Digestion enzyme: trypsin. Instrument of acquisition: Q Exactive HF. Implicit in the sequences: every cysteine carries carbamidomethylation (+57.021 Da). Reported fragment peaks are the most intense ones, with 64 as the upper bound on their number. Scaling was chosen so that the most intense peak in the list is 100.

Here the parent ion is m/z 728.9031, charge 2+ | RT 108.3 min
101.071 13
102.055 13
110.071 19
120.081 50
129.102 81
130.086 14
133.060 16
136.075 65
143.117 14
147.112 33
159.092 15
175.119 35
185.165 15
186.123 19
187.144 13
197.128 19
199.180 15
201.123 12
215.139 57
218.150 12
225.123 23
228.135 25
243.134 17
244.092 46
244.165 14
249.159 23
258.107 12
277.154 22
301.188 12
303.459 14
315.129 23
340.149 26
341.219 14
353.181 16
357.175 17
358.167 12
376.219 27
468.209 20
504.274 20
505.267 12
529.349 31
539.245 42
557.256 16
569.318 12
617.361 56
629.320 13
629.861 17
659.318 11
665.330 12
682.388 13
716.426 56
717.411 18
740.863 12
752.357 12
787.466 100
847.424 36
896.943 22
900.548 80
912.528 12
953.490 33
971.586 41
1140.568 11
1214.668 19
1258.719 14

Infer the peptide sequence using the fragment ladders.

Precursor m/z 728.9031, charge 2+, neutral mass 1455.792 Da.

y-ion ladder, read starting at the C-terminus, from H2O plus a proton (19.018):
y1 147.112: +128.094 = K
y2 218.150: +71.038 = A
y4 376.219: +158.069 = a mass that would fit A + S, or G + T
y5 504.274: +128.055 = Q
y6 617.361: +113.087 = L/I
y7 716.426: +99.065 = V
y8 787.466: +71.040 = A
y9 900.548: +113.082 = L/I
y10 971.586: +71.038 = A
y12 1214.668: +243.082 = a mass that would fit D + Q, or E + N, or G + W
Subtract the last y ion from the whole peptide (MH+): 242.13 = a mass that would fit E + L/I, or K + N

b series | from N-terminus | start H+ (1.007):
b2 243.134: +242.127 = a mass that would fit E + L/I, or K + N
b3 358.167: +115.033 = D
b5 557.256: +199.089 = a mass that would fit A + Q

Across the two ladders, b 358.167 to the complement of y 971.586: 128.05 = Q

The steps fix (242.127 Da)DQALAVLQ(158.069 Da)AK, where a mass stands for residues that they leave open. Mass does not tell L from I, so L stands for either.

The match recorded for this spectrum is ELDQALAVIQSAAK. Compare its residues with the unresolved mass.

EL accounts for the 242.127 gap (calc. 242.127).
SA accounts for the 158.069 gap (calc. 158.069).
Whole peptide: calculated 1455.793 Da, measured 1455.792.

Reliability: firm, 99%
What each peak is:
  101.071 Q immonium
  102.055 a1
  129.102 y1-18
  130.086 y1-17
  147.112 y1
  201.123 y2-17
  215.139 a2
  218.150 y2
  225.123 b2-18
  243.134 b2
  244.092 internal DQ
  315.129 internal DQA
  340.149 b3-18
  341.219 internal VIQ
  357.175 internal LDQ
  358.167 b3
  376.219 y4
  468.209 b4-18
  504.274 y5
  539.245 b5-18
  557.256 b5
  617.361 y6
  716.426 y7
  787.466 y8
  900.548 y9
  971.586 y10
  1214.668 y12